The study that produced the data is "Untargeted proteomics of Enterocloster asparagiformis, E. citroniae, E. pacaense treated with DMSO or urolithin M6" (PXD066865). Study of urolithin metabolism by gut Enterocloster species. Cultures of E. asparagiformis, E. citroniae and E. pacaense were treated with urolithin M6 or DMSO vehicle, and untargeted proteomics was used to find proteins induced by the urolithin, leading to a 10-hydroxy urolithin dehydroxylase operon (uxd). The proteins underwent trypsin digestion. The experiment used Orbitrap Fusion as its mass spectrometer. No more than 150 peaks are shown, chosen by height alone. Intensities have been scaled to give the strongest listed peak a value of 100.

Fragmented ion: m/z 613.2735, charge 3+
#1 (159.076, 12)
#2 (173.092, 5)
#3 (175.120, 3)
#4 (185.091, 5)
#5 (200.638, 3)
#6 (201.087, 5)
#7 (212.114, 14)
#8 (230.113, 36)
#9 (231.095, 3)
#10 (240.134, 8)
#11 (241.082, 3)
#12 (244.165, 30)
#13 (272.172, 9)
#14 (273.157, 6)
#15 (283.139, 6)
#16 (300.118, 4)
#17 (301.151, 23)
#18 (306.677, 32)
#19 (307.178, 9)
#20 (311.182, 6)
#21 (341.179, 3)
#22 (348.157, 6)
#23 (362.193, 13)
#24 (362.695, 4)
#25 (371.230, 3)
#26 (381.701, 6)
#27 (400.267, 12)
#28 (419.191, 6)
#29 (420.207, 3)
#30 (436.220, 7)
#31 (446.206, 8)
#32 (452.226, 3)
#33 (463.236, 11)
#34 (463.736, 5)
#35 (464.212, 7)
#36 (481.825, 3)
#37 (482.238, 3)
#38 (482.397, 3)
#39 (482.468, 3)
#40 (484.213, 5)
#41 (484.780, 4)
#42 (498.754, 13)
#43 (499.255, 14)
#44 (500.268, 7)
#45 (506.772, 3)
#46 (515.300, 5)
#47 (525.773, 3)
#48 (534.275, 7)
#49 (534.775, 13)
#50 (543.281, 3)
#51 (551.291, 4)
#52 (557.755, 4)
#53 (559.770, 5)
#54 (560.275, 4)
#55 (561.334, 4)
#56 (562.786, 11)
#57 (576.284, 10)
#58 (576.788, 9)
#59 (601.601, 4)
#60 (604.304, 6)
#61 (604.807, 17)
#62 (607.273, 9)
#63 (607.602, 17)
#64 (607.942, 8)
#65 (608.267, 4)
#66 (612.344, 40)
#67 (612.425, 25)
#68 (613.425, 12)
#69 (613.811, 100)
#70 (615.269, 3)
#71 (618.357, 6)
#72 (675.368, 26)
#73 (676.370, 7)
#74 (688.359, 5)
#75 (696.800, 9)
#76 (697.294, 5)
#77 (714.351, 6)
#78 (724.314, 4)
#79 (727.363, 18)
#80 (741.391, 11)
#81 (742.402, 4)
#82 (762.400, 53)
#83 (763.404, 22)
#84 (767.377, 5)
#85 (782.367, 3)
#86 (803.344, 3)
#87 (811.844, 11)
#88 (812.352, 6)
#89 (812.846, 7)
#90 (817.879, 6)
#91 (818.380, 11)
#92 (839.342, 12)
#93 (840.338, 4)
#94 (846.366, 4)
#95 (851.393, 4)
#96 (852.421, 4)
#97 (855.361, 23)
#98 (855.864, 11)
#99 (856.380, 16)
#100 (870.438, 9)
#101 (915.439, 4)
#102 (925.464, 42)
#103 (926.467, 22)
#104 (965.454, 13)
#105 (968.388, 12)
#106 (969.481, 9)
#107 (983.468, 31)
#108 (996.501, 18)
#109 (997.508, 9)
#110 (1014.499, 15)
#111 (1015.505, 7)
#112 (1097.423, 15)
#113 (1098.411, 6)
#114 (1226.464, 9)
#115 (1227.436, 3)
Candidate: KSTEYDDEEEPDKPR - confident
Monoisotopic mass: 1836.8014 Da; Intensity explained: 23%; Backbone bonds with an ion: 13 of 14; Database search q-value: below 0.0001; Protein: Cell division protein SepF (sepF, A0ABV1D8I9); Residues: 41-55; Precursor neutral mass: 1836.799 Da
Fragment assignments:
306.677,y(5)²⁺
855.361,y(14)²⁺
607.602,precursor-NH3³⁺
1097.423,b(9)
362.193,y(6)-H2O²⁺
968.388,b(8)
839.342,b(7)
400.267,y(3)
855.864,y(14)²⁺ 13C
811.844,y(13)²⁺
741.391,y(6)
307.178,y(5)²⁺ 13C
870.438,y(7)
272.172,y(2)
1226.464,b(10)
607.273,precursor-H2O³⁺
696.800,y(11)²⁺
607.942,precursor-NH3³⁺ 13C
812.846,y(13)²⁺ 13C2
812.352,y(13)²⁺ 13C
515.300,y(4)
557.755,y(9)²⁺
852.421,y(7)-H2O
362.695,y(6)-H2O²⁺ 13C
840.338,b(7) 13C
846.366,y(14)-H2O²⁺
724.314,b(6)
175.120,y(1)
615.269,y(10)²⁺
341.179,internal-PDK
200.638,y(3)²⁺